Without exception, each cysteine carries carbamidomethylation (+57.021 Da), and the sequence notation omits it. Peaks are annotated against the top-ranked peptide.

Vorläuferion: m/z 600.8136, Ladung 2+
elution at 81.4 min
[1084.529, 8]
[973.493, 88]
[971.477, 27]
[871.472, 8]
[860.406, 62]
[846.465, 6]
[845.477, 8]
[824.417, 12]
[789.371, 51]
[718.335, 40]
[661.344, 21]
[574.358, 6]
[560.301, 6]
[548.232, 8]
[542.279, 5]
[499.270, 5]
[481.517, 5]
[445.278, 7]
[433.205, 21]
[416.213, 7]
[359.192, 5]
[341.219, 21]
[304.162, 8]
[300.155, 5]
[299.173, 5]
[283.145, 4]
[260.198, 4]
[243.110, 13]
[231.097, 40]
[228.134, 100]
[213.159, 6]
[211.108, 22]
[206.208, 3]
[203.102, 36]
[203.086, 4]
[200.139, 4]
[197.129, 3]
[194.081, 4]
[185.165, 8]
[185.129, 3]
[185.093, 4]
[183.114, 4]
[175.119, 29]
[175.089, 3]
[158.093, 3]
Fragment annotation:
| m/z | ion |
|---|---|
| 175.119 | y1+ |
| 304.162 | y2+ |
| 433.205 | y3+ |
| 548.232 | y4+ |
| 718.335 | y6+ |
| 789.371 | y7+ |
| 860.406 | y8+ |
| 973.493 | y9+ |
| 228.134 | b2+ |
| 341.219 | b3+ |
| 158.093 | y1-NH3+ |
| 1084.529 | y10-NH3+ |
| 542.279 | y10-H2O++ |
| 211.108 | b2-NH3+ |
| 200.139 | a2+ |
| 185.129 | internal LA |
Putative peptide: VQLAAGLDEER, high, 99%
Mods: none
Chemical formula: C50H85N15O19
Calculated monoisotopic mass: 1199.6146 Da
Precursor mass error: -1.6 ppm
Intensity explained: 64%
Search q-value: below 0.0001
From protein: Exopolyphosphatase (ppx, Q9ZN70)
Species: Pseudomonas aeruginosa
Neutral mass: 1199.613 Da
Order not fixed by the main ion series: V1-Q2, G6-L7

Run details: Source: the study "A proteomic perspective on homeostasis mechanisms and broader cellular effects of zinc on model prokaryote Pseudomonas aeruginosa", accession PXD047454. The sample was taken from Pseudomonas aeruginosa PAO1. Sample details: material: cells; medium: M9 minimal medium; time: 16 h (mid-log phase). The proteins underwent trypsin digestion. Instrument | Q Exactive.